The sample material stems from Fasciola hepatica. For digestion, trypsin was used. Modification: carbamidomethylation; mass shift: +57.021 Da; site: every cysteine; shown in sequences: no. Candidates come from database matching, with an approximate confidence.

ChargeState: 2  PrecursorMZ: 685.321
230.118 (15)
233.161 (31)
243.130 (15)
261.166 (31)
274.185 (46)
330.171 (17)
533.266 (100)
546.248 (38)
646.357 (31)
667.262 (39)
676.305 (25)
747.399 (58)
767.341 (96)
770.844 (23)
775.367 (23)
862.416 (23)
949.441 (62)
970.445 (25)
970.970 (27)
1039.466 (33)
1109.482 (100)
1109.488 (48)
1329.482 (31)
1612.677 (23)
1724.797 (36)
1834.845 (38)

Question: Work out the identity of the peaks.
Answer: 274.185 = y2+ +VR | 533.266 = y5+ +GSD | 646.357 = y6+ +I | 747.399 = y7+ +T | 862.416 = y8+ +D | 949.441 = y9+ +S | 1109.488 = y10+ +C | 546.248 = y10-H2O++ | 233.161 = a2+

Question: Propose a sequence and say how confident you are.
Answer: LFCSDTIGSDVR, 0.90

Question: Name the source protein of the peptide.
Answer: sn-1-specific diacylglycerol lipase (D915_000541, A0A4E0RL25), residues 701 to 712.

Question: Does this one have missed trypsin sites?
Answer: Zero.

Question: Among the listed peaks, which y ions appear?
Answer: y2, y5, y6, y7, y8, y9 and y10.

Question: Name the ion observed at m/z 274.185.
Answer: m/z 274.185 = y2+; the last 2 residues (VR), charge 1+.